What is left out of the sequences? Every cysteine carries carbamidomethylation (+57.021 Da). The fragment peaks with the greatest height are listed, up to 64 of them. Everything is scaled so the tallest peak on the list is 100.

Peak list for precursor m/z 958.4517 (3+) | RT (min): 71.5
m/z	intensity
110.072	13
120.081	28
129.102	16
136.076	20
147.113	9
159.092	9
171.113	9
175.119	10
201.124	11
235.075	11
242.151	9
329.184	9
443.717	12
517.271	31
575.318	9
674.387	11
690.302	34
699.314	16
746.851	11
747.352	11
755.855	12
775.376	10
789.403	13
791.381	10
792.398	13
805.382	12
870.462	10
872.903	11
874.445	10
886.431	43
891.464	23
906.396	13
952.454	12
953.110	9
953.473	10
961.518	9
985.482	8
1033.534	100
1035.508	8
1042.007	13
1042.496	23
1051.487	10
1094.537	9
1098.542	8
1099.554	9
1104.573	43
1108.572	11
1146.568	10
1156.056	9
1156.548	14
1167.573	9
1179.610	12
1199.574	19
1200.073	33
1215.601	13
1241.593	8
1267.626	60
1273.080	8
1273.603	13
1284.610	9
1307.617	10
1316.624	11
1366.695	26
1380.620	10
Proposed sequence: AGLSM[+15.9949]SDIDVFEFHEAFAGQIM[+15.9949]ANLK
Certainty: strong
Other possibilities: -
Mods: oxidation on M5 and oxidation on M22
Molecular formula: C127H193N31O41S2
Calculated monoisotopic mass: 2872.3412 Da
Precursor mass error: -2.7 ppm
Explained intensity: 26%
Bond coverage: 11 of 25
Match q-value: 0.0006
Residues whose order the peaks leave open: A1-L3, V10-E15, A18-L25
Explained peaks: 110.072 (immonium H), 120.081 (immonium F), 129.102 (y1-H2O), 147.113 (y1), 242.151 (b3), 329.184 (b4), 906.396 (b9), 952.454 (prec-H2O+++), 961.518 (y9), 1042.007 (y18++), 1098.542 (y19++), 1108.572 (y10), 1156.056 (y20++), 1167.573 (y21-CH4SO++), 1179.610 (y11), 1199.574 (y21++), 1200.073 (y21++ M+1), 1273.080 (y22++), 1284.610 (y23-CH4SO++), 1307.617 (y23-H2O++), 1316.624 (y23++)

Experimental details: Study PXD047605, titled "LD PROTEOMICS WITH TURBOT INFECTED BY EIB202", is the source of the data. Biological source: Scophthalmus maximus. Experimental condition: material: liver lipid droplets; time: 48 hours post-injection; treatment: PBS injection (control). Proteins were digested with trypsin. How were the spectra acquired? On Q Exactive HF, using HCD.